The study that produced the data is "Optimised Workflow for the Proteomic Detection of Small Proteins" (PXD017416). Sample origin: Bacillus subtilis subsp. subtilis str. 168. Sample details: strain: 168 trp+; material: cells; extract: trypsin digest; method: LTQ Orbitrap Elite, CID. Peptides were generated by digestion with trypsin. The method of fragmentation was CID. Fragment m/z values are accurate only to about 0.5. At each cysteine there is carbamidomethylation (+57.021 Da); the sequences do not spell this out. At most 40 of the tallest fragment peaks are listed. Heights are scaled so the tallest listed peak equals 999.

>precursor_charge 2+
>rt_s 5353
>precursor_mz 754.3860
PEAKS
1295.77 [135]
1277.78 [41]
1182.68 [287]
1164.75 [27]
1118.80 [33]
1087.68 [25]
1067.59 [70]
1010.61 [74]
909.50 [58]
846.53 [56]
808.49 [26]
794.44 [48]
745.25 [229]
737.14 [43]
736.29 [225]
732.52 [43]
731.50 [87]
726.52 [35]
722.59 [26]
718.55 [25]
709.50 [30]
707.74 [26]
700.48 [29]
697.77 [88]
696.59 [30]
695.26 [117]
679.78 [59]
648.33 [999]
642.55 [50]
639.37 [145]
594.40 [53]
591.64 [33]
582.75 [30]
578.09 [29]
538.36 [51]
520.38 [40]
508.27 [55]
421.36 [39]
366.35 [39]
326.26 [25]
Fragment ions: 594.40 = y5; 695.26 = y6 +T; 794.44 = y7 +V; 909.50 = y8 +D; 1010.61 = y9 +T; 1067.59 = y10 +G; 1182.68 = y11 +N(deam); 1295.77 = y12 +I; 648.33 = y12^2; 697.77 = y13^2 +V; 326.26 = b3 +IVI; 1118.80 = b11; 520.38 = y4-NH3; 1164.75 = y11-H2O; 1277.78 = y12-H2O; 639.37 = y12-H2O^2; 696.59 = b7-H2O; 745.25 = p-H2O^2
Call: IVIN(deam)GTDVTGFNEK (99%)
Chemical formula: C66H106N16O24
Theoretical neutral mass: 1506.7566 Da
Mass error: +0.6 ppm
Bond coverage: 10 of 13
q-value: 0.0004
From protein: ABC transporter ATP-binding protein YtrE (ytrE, O34392)
Residues: 66-79
Taxon: Bacillus subtilis
Measured neutral mass: 1506.757 Da
Order taken from the database: G10-F11, N12-K14